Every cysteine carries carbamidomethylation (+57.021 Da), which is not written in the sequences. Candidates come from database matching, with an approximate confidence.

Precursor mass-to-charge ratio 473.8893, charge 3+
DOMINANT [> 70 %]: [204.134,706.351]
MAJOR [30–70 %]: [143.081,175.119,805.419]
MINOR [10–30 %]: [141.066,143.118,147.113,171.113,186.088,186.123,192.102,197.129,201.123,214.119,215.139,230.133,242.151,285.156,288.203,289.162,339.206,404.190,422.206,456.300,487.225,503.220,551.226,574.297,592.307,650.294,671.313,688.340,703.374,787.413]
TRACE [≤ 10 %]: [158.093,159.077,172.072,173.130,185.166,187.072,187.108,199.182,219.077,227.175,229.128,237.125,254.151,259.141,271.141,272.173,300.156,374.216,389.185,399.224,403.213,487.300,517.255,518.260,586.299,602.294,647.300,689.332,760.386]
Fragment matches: y1 at 175.119 | y2 at 289.162 | y3 at 404.190 | y4 at 551.226 | y5 at 650.294 | b2 at 187.072 | b3 at 300.156 | b4 at 399.224 | y1-NH3 at 158.093 | y4-CH4SO at 487.225 | y5-CH4SO at 586.299 | a2 at 159.077
What it could be:
1) ADIVENQVM(ox)DNR | 99%
Molecular formula: C56H94N18O23S
Error: +0.1 ppm
Backbone bonds with an ion: 8 of 11
Measured neutral mass: 1418.646 Da
Residues whose order the peaks leave open: A1-D2, E5-Q7

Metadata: The sample was obtained from Rattus norvegicus. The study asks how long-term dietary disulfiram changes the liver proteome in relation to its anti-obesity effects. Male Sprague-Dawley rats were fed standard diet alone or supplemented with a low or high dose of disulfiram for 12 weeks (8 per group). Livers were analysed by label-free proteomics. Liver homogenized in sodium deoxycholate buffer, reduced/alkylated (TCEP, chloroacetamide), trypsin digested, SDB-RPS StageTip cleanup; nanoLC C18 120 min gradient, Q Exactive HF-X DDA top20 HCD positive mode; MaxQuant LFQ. Sample conditions: strain: Sprague-Dawley; material: liver; treatment: none (standard diet alone); dose: 0 mg/kg body weight; medium: standard diet; time: 12 weeks. Digestion was done with trypsin. Fragmentation by HCD.